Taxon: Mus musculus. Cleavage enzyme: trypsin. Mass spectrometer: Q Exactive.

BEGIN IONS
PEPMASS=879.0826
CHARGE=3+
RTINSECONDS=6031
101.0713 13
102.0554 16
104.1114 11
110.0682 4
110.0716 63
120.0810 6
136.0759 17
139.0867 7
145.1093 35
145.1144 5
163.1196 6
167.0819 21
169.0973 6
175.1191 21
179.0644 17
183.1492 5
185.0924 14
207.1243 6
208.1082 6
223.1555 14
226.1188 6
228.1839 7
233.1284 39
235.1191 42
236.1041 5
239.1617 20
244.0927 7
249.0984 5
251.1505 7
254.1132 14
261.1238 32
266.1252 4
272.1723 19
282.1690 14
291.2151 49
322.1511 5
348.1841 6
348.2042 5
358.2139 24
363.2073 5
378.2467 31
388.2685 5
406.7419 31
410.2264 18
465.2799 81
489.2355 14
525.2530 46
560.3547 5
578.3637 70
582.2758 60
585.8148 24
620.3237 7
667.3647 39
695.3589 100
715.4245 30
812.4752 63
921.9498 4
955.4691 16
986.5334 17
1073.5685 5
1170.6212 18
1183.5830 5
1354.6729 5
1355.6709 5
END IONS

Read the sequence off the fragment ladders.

With a charge of 3+, the precursor at m/z 879.0826 amounts to 2634.226 Da as a neutral molecule.

y series (read from the C-terminus; start 19.018, water plus a proton):
y1 291.2151: +272.1973 = K(+144.10)
y2 378.2467: +87.0316 = S
y3 465.2799: +87.0332 = S
y4 578.3637: +113.0838 = L/I
y5 715.4245: +137.0608 = H
y6 812.4752: +97.0507 = P
y8 986.5334: +174.0582 = maybe S + S
y9 1073.5685: +87.0351 = S
y10 1170.6212: +97.0527 = P
From the last y ion to the intact peptide (MH+): 1464.61 = an unread stretch

b ladder as read from the N-terminus, with a proton (1.007) as the base:
b1 282.1690: +281.1617 = H with the terminal +144.10
b2 410.2264: +128.0574 = Q
b3 525.2530: +115.0266 = D
b4 582.2758: +57.0228 = G
b5 695.3589: +113.0831 = L/I
b7 955.4691: +260.1102 = a gap that could be L/I + M(+15.99), or P + Y
b9 1183.5830: +228.1139 = a gap that could be D + L/I, or E + V

Joining the ladders at b 1183.5830 and y 1170.6212: 282.04 = an unread stretch

So far the sequence reads (itraq4)-HQDGL<260.1102><228.1139><282.04>PS<174.0582>PHLSSK(itraq4), with masses in place of the unread parts. Leu and Ile weigh the same, so both are written L.

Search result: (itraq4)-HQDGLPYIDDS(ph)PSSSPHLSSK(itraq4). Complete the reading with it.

Gap 260.1102 -> PY (260.116)
Gap 228.1139 -> ID (228.111)
Gap 282.04 -> DS(ph) (282.025)
Gap 174.0582 -> SS (174.064)
Peptide mass: 2634.221 Da (calculated).

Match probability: 99%
Fragment annotation: {"b5": 695.3589, "y3": 465.2799, "y4": 578.3637, "y6": 812.4752, "Imm-H": 110.0716, "b4": 582.2758, "y1": 291.2151, "b3": 525.2530, "PH internal": 235.1191, "PY-CO internal": 233.1284, "a5": 667.3647, "cleaved tag": 145.1093, "PY internal": 261.1238, "y2": 378.2467, "y6++": 406.7419, "y5": 715.4245, "y10++": 585.8148, "y5++": 358.2139, "PS-H2O internal": 167.0819, "b2": 410.2264, "y10": 1170.6212, "y8": 986.5334, "Imm-Y": 136.0759, "b7": 955.4691, "b1": 282.1690, "HL-CO internal": 223.1555, "PS internal": 185.0924, "PYID internal": 489.2355, "Imm-Q": 101.0713, "y11-H3PO4++": 620.3237, "QD internal": 244.0927, "HL internal": 251.1505, "PH-CO internal": 207.1243, "b5++": 348.1841, "y12-H3PO4 13C": 1355.6709, "y9": 1073.5685, "PHL internal": 348.2042, "y4-H2O": 560.3547, "SPH internal": 322.1511, "b9": 1183.5830, "y12-H3PO4": 1354.6729, "y16-H3PO4++": 921.9498}